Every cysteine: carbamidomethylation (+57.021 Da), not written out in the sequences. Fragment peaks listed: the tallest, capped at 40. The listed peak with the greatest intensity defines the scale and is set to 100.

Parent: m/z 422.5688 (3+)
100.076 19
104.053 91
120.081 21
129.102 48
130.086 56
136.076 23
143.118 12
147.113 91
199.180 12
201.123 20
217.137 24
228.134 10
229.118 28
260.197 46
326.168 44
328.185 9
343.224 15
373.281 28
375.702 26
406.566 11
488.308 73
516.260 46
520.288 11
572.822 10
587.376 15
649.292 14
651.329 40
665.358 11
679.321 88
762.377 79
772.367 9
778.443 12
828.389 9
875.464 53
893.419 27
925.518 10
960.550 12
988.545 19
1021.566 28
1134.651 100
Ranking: {"MLRDYVDLIK": "99%"}
Elemental formula: C57H96N14O16S; Error: -0.3 ppm; Intensity explained: 68%; Cleavages seen: 8 of 9; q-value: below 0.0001; Protein match: enoyl-[acyl-carrier-protein] reductase (SMACR_01336, A0A8S8ZWC3); Position in protein: 207-216; Taxon: Sordaria macrospora; Observed mass: 1264.685 Da
Assignments: y(9)+ = 1134.651 | imm. M = 104.053 | y(1)+ = 147.113 | b(5)+ = 679.321 | y(4)+ = 488.308 | y(1)-NH3+ = 130.086 | y(1)-H2O+ = 129.102 | b(4)+ = 516.260 | y(2)+ = 260.197 | a(5)+ = 651.329 | y(3)+ = 373.281 | internal DL = 229.118 | y(8)+ = 1021.566 | b(7)+ = 893.419 | a(2)+ = 217.137 | imm. Y = 136.076 | internal DL-CO = 201.123 | y(5)+ = 587.376 | internal VDL = 328.185
Looks chimeric with: LGGLFLENFKK (3+, m/z 422.58): b(3)+ = 228.134 | y(5)+ = 665.358 | y(6)+ = 778.443 | y(7)+ = 925.518

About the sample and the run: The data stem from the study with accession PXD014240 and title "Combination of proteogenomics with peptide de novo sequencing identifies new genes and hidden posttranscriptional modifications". Taxonomy: Sordaria macrospora. Conditions of this sample: strain: R19027 (wild type); genotype: wild type; genome: PRJNA391581; material: mycelium; time: 7 days; medium: BMM liquid medium; method: trypsin digestion, pH 8. The protein sample was treated with trypsin for digestion.